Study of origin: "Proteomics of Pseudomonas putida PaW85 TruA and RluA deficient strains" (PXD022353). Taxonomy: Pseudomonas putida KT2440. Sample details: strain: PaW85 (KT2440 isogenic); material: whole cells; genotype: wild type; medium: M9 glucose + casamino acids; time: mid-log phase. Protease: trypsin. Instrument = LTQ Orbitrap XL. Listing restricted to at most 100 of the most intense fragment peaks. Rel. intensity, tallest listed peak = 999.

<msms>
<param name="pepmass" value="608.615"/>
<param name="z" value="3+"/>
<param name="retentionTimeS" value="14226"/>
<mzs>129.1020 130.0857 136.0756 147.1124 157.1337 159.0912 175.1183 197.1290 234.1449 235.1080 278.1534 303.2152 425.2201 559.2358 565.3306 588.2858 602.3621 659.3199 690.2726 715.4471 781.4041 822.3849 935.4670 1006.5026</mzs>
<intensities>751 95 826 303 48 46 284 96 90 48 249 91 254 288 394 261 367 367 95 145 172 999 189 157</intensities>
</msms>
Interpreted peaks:
- y6, 822.38
- immonium Y, 136.08
- y1-H2O, 129.10
- y5, 659.32
- y1, 147.11
- b5, 559.24
- y4, 588.29
- y3, 425.22
- y2, 278.15
- y7, 935.47
- y8, 1006.50
- y1-NH3, 130.09
- b6, 690.27
- internal YA, 235.11
ID: VSEQDMQALYAYFMK 0.99
Theoretical neutral mass: 1822.8270 Da; Explained intensity: 74%; Order not shown by the fragments: V1-D5